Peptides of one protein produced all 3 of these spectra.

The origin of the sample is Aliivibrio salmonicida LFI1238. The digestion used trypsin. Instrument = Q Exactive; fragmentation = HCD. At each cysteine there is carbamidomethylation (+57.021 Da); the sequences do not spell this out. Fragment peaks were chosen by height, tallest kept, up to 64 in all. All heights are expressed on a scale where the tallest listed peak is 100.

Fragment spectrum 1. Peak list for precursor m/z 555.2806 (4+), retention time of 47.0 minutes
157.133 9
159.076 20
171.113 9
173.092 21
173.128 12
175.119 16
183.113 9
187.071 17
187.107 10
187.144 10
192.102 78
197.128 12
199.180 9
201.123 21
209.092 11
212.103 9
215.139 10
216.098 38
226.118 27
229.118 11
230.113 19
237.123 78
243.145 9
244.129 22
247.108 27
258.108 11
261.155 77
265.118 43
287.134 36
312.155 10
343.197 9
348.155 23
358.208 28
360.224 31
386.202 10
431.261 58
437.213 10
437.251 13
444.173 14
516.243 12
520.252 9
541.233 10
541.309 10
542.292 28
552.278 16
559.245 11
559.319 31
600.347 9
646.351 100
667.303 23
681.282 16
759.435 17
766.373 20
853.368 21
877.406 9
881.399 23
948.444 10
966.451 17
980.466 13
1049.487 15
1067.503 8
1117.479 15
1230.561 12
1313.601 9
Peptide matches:
#1 YTTAEDIDHAITQISQAVNK (firm)
Fragment ions:
157.133 9 unknown
159.076 20 unknown
171.113 9 AV internal
173.092 21 TA internal
173.128 12 IS-28 internal
175.119 16 unknown
183.113 9 IS-18 internal
187.071 17 unknown
187.107 10 unknown
187.144 10 IT-28 internal
192.102 78 unknown
197.128 12 IT-18 internal
199.180 9 unknown
201.123 21 IS internal
209.092 11 unknown
212.103 9 TQ-18 internal
215.139 10 IT internal
216.098 38 SQ internal
226.118 27 unknown
229.118 11 DI internal
230.113 19 TQ internal
237.123 78 a2
243.145 9 y2-18
244.129 22 y2-17
247.108 27 b2-18
258.108 11 unknown
261.155 77 y2
265.118 43 b2
287.134 36 SQA internal
312.155 10 unknown
343.197 9 y3-17
348.155 23 b3-18
358.208 28 unknown
360.224 31 y3
386.202 10 SQAV internal
431.261 58 y4
437.213 10 IDHA internal
437.251 13 unknown
444.173 14 unknown
516.243 12 unknown
520.252 9 unknown
541.233 10 unknown
541.309 10 unknown
542.292 28 y5-17
552.278 16 unknown
559.245 11 b10^2+
559.319 31 y5
600.347 9 unknown
646.351 100 y6
667.303 23 unknown
681.282 16 unknown
759.435 17 y7
766.373 20 unknown
853.368 21 unknown
877.406 9 unknown
881.399 23 unknown
948.444 10 unknown
966.451 17 unknown
980.466 13 unknown
1049.487 15 unknown
1067.503 8 unknown
1117.479 15 b10
1230.561 12 b11
1313.601 9 b12-18

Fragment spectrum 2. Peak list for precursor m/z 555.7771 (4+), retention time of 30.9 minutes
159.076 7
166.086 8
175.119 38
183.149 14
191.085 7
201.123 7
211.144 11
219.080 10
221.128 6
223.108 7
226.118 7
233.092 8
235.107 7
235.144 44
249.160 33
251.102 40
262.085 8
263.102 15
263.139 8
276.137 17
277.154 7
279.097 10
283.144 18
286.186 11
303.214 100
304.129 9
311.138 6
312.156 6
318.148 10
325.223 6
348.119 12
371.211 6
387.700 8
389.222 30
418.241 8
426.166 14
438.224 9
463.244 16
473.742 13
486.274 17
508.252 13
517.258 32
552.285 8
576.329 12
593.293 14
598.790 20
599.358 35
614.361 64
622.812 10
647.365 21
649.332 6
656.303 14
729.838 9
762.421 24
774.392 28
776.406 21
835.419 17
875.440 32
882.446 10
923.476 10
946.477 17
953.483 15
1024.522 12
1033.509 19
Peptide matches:
#1 M[+15.9949]KLPIYFDYSATCPVDKR (firm)
Fragment ions:
159.076 7 SA internal
166.086 8 unknown
175.119 38 y1
183.149 14 LP-28 internal
191.085 7 unknown
201.123 7 unknown
211.144 11 LP internal
219.080 10 unknown
221.128 6 unknown
223.108 7 YS-28 internal
226.118 7 unknown
233.092 8 YS-18 internal
235.107 7 FD-28 internal
235.144 44 unknown
249.160 33 IY-28 internal
251.102 40 YS internal
262.085 8 TC internal
263.102 15 FD internal
263.139 8 unknown
276.137 17 b2
277.154 7 IY internal
279.097 10 DY internal
283.144 18 YF-28 internal
286.186 11 y2-17
303.214 100 y2
304.129 9 unknown
311.138 6 YF internal
312.156 6 PVD internal
318.148 10 unknown
325.223 6 b3-64
348.119 12 unknown
371.211 6 b3-18
387.700 8 y6^2+
389.222 30 b3
418.241 8 y3
426.166 14 YFD internal
438.224 9 y7^2+
463.244 16 unknown
473.742 13 y8^2+
486.274 17 b4
508.252 13 y9-18^2+
517.258 32 y9^2+
552.285 8 unknown
576.329 12 unknown
593.293 14 unknown
598.790 20 y10^2+
599.358 35 b5
614.361 64 y5
622.812 10 unknown
647.365 21 unknown
649.332 6 unknown
656.303 14 y11^2+
729.838 9 y12^2+
762.421 24 b6
774.392 28 y6
776.406 21 unknown
835.419 17 unknown
875.440 32 y7
882.446 10 unknown
923.476 10 unknown
946.477 17 y8
953.483 15 unknown
1024.522 12 b8
1033.509 19 y9

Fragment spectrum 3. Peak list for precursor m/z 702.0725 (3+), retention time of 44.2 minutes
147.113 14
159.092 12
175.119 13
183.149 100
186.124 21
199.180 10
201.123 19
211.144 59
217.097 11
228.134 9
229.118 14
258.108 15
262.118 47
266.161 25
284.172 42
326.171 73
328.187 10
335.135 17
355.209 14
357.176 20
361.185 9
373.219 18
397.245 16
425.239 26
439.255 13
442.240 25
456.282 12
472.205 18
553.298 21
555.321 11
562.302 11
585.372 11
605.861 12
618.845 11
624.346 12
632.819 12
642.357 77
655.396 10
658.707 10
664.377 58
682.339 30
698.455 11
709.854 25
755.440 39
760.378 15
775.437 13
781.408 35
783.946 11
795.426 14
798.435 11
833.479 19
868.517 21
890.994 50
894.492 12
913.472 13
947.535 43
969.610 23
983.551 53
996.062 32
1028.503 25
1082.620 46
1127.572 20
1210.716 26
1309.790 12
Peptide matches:
#1 IPLDVQEVKVDLISLSAHK (firm)
Fragment ions:
147.113 14 y1
159.092 12 unknown
175.119 13 unknown
183.149 100 a2
186.124 21 unknown
199.180 10 unknown
201.123 19 IS internal
211.144 59 b2
217.097 11 unknown
228.134 9 VQ internal
229.118 14 LD internal
258.108 15 QE internal
262.118 47 unknown
266.161 25 y2-18
284.172 42 y2
326.171 73 PLD internal
328.187 10 LDV internal
335.135 17 unknown
355.209 14 y3
357.176 20 VQE internal
361.185 9 unknown
373.219 18 unknown
397.245 16 unknown
425.239 26 PLDV internal
439.255 13 b4
442.240 25 y4
456.282 12 EVKV internal
472.205 18 DVQE internal
553.298 21 PLDVQ internal
555.321 11 y5
562.302 11 unknown
585.372 11 unknown
605.861 12 y11^2+
618.845 11 b11^2+
624.346 12 y6-18
632.819 12 unknown
642.357 77 y6
655.396 10 y12^2+
658.707 10 unknown
664.377 58 y18^3+
682.339 30 PLDVQE internal
698.455 11 unknown
709.854 25 unknown
755.440 39 y7
760.378 15 unknown
775.437 13 unknown
781.408 35 unknown
783.946 11 y14^2+
795.426 14 b7
798.435 11 unknown
833.479 19 y15^2+
868.517 21 y8
890.994 50 y16^2+
894.492 12 b8
913.472 13 unknown
947.535 43 y17^2+
969.610 23 unknown
983.551 53 y9
996.062 32 y18^2+
1028.503 25 unknown
1082.620 46 y10
1127.572 20 unknown
1210.716 26 y11
1309.790 12 y12

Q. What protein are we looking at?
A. Cysteine desulfurase IscS (iscS, B6EGX5).

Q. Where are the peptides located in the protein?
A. MKLPIYFDYSATCPVDKR (3-20), IPLDVQEVKVDLISLSAHK (190-208), YTTAEDIDHAITQISQAVNK (362-381).

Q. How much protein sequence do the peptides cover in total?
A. They cover 14% of the protein, 57 of its 406 residues.